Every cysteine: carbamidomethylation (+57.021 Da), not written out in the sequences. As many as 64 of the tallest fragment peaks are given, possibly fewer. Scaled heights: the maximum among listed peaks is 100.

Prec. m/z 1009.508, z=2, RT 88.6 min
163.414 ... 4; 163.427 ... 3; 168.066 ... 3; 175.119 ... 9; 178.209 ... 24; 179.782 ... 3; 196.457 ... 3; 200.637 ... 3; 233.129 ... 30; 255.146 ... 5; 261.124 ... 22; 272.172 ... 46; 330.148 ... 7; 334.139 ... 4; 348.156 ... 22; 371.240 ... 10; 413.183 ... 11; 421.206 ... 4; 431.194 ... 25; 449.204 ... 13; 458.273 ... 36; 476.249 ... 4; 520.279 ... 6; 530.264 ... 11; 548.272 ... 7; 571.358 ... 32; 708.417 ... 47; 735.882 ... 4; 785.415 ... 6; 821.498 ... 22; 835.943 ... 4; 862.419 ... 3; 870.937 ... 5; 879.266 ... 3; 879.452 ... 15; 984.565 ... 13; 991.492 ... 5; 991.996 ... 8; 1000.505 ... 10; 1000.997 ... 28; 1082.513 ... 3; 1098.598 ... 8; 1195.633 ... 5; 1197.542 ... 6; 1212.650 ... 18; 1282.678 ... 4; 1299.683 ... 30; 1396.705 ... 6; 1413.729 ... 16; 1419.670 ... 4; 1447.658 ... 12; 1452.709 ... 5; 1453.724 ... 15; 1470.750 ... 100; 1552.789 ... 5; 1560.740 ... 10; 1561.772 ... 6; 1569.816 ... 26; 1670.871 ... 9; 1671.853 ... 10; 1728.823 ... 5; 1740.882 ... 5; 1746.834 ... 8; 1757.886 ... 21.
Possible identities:
#1 PYSTVGNSNNYLHLSVPR - confident, 99%
Formula: C89H136N26O28
Theoretical neutral mass: 2017.0017 Da
Intensity explained: 87%
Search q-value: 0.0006
Peak identities: 175.12 is y1 | 272.17 is y2 | 371.24 is y3 | 458.27 is y4 | 571.36 is y5 | 708.42 is y6 | 821.50 is y7 | 984.57 is y8 | 1098.60 is y9 | 1212.65 is y10 | 1299.68 is y11 | 1413.73 is y12 | 1470.75 is y13 | 735.88 is y13^2+ | 1569.82 is y14 | 785.42 is y14^2+ | 1670.87 is y15 | 835.94 is y15^2+ | 1757.89 is y16 | 879.45 is y16^2+ | 261.12 is b2 | 348.16 is b3 | 449.20 is b4 | 548.27 is b5 | 1447.66 is b13 | 1560.74 is b14 | 1746.83 is b16 | 255.15 is y2-NH3 | 1195.63 is y10-NH3 | 1396.71 is y12-NH3 | 1453.72 is y13-NH3 | 1552.79 is y14-NH3 | 1740.88 is y16-NH3 | 870.94 is y16-NH3^2+ | 330.15 is b3-H2O | 431.19 is b4-H2O | 530.26 is b5-H2O | 1728.82 is b16-H2O | 233.13 is a2 | 421.21 is a4 | 520.28 is a5 | 1419.67 is a13 | 1000.51 is p-H2O^2+ | 1001.00 is p-NH3^2+

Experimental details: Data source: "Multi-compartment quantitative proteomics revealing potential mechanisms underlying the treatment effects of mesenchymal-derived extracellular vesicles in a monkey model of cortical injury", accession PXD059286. In terms of species, the sample is from Macaca mulatta. The sample: material: depleted plasma; health: cortical injury of primary motor cortex; time: 14 days after injury (before second infusion). The protease used was trypsin. Fragment spectra were generated by HCD and measured on Orbitrap Fusion Lumos.